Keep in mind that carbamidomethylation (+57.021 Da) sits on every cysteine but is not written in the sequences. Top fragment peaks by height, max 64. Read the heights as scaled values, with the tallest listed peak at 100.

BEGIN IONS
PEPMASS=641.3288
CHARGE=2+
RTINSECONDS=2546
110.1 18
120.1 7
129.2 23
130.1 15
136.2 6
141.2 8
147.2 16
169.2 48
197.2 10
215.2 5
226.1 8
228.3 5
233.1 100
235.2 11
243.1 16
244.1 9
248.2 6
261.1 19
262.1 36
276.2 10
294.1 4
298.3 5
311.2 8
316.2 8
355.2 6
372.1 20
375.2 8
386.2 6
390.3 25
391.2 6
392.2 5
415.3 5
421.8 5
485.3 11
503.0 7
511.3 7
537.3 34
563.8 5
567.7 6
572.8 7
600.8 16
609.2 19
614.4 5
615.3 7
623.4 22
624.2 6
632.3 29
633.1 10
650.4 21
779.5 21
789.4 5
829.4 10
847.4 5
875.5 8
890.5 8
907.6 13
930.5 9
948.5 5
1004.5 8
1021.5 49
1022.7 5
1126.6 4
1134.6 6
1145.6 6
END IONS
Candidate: M(ox)INQEIFKDK
Confidence: confident, 99%
Mods: oxidation on M1 | Molecular formula: C56H92N14O18S | Theoretical neutral mass: 1280.6435 Da | Precursor error: -0.3 ppm | Backbone bonds with an ion: 9 of 9 | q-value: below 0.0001 | Organism: Salmonella phage | Measured neutral mass: 1280.643 Da | Order not fixed by the main ion series: none
Peak assignments:
| m/z | ion |
|---|---|
| 233.1 | a2 |
| 1021.5 | y8 |
| 262.1 | y2 |
| 537.3 | y4 |
| 390.3 | y3 |
| 129.2 | y1-H2O |
| 650.4 | y5 |
| 779.5 | y6 |
| 261.1 | b2 |
| 243.1 | b2-H2O |
| 147.2 | y1 |
| 907.6 | y7 |
| 485.3 | b4-H2O |
| 875.5 | b7-NH3 |
| 375.2 | b3 |
| 890.5 | y7-NH3 |
| 1004.5 | y8-NH3 |
| 615.3 | b5-NH3 |
| 1134.6 | y9 |
| 391.2 | y3 M+1 |
| 1022.7 | y8 M+1 |
| 614.4 | b5-H2O |

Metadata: organism=Salmonella phage SPN3US. Experimental condition: material: cells; medium: M9CA medium with glucose. Proteolysis was carried out with trypsin. MS/MS acquired on Orbitrap Fusion Lumos. Fragments were measured at unit resolution, so match them within 0.5 m/z.